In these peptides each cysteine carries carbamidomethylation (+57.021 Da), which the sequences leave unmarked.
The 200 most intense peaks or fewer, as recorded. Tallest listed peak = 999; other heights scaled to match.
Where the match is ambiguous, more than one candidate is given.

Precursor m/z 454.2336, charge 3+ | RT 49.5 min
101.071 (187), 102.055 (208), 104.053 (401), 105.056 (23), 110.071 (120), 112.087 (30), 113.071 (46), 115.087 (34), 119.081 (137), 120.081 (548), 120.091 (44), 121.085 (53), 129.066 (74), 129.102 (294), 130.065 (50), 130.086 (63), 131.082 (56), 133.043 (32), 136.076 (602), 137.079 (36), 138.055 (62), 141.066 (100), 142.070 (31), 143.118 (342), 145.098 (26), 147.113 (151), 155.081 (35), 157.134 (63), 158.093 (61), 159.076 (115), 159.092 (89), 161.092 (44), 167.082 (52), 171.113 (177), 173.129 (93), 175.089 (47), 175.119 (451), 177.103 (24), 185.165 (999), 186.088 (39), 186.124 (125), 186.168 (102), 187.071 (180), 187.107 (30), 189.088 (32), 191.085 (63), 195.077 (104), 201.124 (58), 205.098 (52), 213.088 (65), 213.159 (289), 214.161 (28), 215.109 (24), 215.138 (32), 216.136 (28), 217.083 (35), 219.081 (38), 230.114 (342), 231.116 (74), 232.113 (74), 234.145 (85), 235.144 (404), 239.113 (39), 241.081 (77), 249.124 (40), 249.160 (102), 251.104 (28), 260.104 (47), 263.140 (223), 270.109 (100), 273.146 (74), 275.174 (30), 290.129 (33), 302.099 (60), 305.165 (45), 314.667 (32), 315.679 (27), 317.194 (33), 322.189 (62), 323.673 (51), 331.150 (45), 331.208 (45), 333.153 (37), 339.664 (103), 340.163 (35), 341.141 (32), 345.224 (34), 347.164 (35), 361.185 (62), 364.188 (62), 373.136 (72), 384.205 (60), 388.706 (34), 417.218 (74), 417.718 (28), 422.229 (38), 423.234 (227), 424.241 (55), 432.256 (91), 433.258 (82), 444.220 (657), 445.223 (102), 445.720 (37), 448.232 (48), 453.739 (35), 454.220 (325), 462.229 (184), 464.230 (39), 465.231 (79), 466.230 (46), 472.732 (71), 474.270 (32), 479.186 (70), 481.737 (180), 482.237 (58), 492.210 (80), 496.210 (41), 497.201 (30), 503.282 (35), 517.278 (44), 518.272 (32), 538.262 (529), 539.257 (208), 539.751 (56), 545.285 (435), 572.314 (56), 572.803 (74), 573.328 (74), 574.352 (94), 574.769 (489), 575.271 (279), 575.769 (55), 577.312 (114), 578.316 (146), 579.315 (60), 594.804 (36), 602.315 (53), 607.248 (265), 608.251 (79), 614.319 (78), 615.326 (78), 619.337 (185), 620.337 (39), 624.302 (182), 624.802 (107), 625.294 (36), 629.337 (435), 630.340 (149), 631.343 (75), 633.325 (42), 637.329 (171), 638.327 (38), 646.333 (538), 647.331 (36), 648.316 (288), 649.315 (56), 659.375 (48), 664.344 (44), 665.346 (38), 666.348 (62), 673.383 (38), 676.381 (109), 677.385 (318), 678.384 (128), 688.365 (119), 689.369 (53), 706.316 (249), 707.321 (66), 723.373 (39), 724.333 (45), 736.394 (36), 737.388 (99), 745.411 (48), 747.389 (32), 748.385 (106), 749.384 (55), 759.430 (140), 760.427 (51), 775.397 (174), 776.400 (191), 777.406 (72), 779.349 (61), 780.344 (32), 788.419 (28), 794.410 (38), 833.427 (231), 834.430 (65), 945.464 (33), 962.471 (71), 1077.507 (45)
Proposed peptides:
1) IVADEGFGKPGDR (prob. 99%)
Modifications: none | Elemental formula: C59H93N17O20 | Theoretical neutral mass: 1359.6783 Da | Mass error: +0.5 ppm | Share of listed intensity explained: 33% | Bonds covered: 11 of 12 | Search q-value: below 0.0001 | Order not fixed by the main ion series: G11-D12
Peaks accounted for:
- 175.12: y1
- 347.16: y3
- 444.22: y4
- 572.31: y5
- 629.34: y6
- 776.40: y7
- 388.71: y7^2
- 833.43: y8
- 417.22: y8^2
- 962.47: y9
- 481.74: y9^2
- 1077.51: y10
- 539.26: y10^2
- 574.77: y11^2
- 624.30: y12^2
- 213.16: b2
- 158.09: y1-17
- 472.73: y9-18^2
- 185.17: a2
- 448.23: p-18^3
- 270.11: internal PGD
- 302.10: internal DEG
- 373.14: internal ADEG
- 102.06: imm. E
- 112.09: imm. R-17
- 120.08: imm. F
- 121.09: imm. F 13C
- 186.17: a2 13C
- 214.16: b2 13C
- 417.72: y8^2 13C
- 445.22: y4 13C
- 482.24: y9^2 13C
- 575.27: y11^2 13C
- 575.77: y11^2 13C2
- 624.80: y12^2 13C
- 630.34: y6 13C
- 631.34: y6 13C2
- 777.41: y7 13C
- 834.43: y8 13C

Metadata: Digestion was done with trypsin. Setup: Orbitrap Exploris 480, HCD.